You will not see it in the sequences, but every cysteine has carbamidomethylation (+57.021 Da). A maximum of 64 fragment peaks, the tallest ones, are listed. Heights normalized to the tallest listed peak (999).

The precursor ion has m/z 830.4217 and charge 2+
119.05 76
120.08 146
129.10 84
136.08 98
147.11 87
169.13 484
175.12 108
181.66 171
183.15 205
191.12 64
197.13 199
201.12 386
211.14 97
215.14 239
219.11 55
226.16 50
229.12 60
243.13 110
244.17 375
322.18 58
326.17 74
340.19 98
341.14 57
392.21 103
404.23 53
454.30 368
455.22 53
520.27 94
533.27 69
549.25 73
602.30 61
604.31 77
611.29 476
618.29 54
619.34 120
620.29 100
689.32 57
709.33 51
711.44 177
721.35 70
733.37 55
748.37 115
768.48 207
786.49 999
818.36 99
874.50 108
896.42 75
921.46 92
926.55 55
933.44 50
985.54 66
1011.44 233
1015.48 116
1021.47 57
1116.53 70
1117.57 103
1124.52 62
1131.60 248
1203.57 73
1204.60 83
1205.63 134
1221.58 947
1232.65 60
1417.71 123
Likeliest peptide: ELPVPIDEYAEWAK
Confidence in the match: confident
Modifications: none | Elemental formula: C78H114N16O24 | Calculated monoisotopic mass: 1658.8192 Da | Intensity explained: 36% | Bond coverage: 10 of 13 | From protein: Conserved protein (Rv3091, I6YB49) | Precursor neutral mass: 1658.829 Da | Residues whose order the peaks leave open: E1-L2, E8-Y9, W12-A13
Fragment matches: y1 at 147.11 | y3 at 404.23 | y4 at 533.27 | y5 at 604.31 | y7 at 896.42 | y8 at 1011.44 | y9 at 1124.52 | y10 at 1221.58 | y10++ at 611.29 | y12 at 1417.71 | b2 at 243.13 | b3 at 340.19 | y1-H2O at 129.10 | y2-NH3 at 201.12 | y10-H2O at 1203.57 | b3-H2O at 322.18 | a2 at 215.14 | PID internal at 326.17 | PIDEYA internal at 689.32 | imm. Y at 136.08
Probably mixed in: AFMQAAIGPGQEGLDQYGSIPLPK [z=3] - b2 at 219.11 | y2 at 244.17 | y4 at 454.30 | b5 at 549.25 | b6 at 620.29 | y7 at 711.44 | b7 at 733.37 | y8 at 874.50

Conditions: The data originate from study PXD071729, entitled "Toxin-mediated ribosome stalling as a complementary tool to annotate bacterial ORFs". The analysed material came from Mycobacterium tuberculosis H37Rv. Protein cleavage by trypsin. The instrument in this experiment was Orbitrap Eclipse.